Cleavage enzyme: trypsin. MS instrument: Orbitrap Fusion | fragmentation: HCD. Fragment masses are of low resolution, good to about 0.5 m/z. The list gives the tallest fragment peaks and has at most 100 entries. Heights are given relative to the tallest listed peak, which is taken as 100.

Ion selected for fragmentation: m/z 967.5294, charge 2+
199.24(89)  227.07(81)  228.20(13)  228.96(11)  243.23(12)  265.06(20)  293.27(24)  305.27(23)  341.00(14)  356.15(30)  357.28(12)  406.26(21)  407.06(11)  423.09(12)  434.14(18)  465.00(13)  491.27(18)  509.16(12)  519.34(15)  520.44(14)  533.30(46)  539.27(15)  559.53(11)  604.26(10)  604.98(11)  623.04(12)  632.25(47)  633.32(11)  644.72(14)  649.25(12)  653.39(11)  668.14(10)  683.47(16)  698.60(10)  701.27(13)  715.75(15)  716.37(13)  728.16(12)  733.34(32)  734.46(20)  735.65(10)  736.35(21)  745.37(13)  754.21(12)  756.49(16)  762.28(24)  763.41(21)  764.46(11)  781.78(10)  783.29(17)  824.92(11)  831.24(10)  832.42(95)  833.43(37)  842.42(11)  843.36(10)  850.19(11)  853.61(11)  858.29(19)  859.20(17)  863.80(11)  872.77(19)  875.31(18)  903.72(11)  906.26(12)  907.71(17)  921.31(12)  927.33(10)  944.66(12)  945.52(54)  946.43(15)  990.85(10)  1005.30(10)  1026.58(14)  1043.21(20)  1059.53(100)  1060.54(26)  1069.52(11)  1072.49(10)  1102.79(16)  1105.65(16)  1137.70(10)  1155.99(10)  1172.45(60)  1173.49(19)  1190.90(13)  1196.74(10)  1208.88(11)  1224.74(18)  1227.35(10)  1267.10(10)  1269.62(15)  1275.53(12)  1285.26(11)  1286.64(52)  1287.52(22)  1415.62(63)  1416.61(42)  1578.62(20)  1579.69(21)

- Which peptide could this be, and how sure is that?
  LLEYENLNIVTVVESAK
Chance of being right: 99%

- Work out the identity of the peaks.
  199.24 (a2); 227.07 (b2); 356.15 (b3); 434.14 (y4); 491.27 (a4); 519.34 (b4); 533.30 (y5); 632.25 (y6); 633.32 (y6 iso1); 733.34 (y7); 762.28 (b6); 832.42 (y8); 833.43 (y8 iso1); 858.29 (b7-NH3); 875.31 (b7); 945.52 (y9); 946.43 (y9 iso1); 1059.53 (y10); 1060.54 (y10 iso1); 1172.45 (y11); 1173.49 (y11 iso1); 1269.62 (y12-NH3); 1286.64 (y12); 1287.52 (y12 iso1); 1415.62 (y13); 1416.61 (y13 iso1); 1578.62 (y14); 1579.69 (y14 iso1)

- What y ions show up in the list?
  y4, y5, y6, y7, y8, y9, y10, y11, y12, y13 and y14.